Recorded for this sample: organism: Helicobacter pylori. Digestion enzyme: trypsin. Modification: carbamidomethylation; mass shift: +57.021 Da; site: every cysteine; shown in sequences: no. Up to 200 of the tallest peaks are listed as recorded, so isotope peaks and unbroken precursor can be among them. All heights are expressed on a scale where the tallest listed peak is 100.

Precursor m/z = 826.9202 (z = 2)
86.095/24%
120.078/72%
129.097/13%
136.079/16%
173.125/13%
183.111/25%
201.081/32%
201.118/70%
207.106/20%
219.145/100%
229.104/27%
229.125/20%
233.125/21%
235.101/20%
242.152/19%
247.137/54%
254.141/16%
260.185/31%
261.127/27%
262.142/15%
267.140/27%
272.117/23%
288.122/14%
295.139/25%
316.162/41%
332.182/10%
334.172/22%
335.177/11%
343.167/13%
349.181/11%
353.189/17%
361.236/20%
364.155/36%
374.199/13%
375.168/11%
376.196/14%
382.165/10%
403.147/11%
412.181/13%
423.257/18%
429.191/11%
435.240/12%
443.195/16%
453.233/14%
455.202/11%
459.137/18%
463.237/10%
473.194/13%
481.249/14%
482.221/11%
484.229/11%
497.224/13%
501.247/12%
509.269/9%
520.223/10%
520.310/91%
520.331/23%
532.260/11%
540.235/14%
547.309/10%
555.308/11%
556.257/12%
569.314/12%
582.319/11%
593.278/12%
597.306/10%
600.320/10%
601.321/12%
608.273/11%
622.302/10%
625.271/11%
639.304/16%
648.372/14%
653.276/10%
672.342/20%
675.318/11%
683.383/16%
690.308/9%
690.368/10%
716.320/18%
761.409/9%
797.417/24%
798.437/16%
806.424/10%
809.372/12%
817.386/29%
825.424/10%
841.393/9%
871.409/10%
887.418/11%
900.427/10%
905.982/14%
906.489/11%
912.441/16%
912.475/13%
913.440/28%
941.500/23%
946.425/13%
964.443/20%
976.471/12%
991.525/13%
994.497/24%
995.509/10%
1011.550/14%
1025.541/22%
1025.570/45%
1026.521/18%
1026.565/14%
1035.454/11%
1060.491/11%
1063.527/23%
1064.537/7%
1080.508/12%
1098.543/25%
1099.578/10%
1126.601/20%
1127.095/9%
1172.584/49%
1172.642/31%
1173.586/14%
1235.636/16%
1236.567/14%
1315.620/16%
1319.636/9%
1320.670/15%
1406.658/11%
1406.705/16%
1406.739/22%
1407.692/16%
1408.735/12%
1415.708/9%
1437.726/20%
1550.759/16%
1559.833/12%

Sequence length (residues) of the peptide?
It has 13 residues.

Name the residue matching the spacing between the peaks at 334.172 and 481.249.
The peaks are 147.077 apart, matching phenylalanine (F) with residue mass 147.068.

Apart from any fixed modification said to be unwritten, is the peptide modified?
No reportable modification.

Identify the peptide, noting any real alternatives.
- VFSFFIDNYPYLK (confidence 0.99)

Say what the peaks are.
[(260.185, "y2"), (423.257, "y3"), (520.310, "y4"), (683.383, "y5"), (797.417, "y6"), (912.441, "y7"), (1025.541, "y8"), (1172.584, "y9"), (1319.636, "y10"), (1406.705, "y11"), (247.137, "b2"), (334.172, "b3"), (481.249, "b4"), (229.125, "b2-18"), (316.162, "b3-18"), (463.237, "b4-18"), (219.145, "a2"), (375.168, "internal-NYP"), (86.095, "imm(L/I)"), (120.078, "imm(F)"), (335.177, "b3 iso1"), (1173.586, "y9 iso1"), (1407.692, "y11 iso1")]
Probably co-isolated: EVAEAVAFLLSDHSSYITGETLK, charge 3, m/z 827.42; its peaks: b4 429.191, y5 547.309, y11 1235.636, y14 1550.759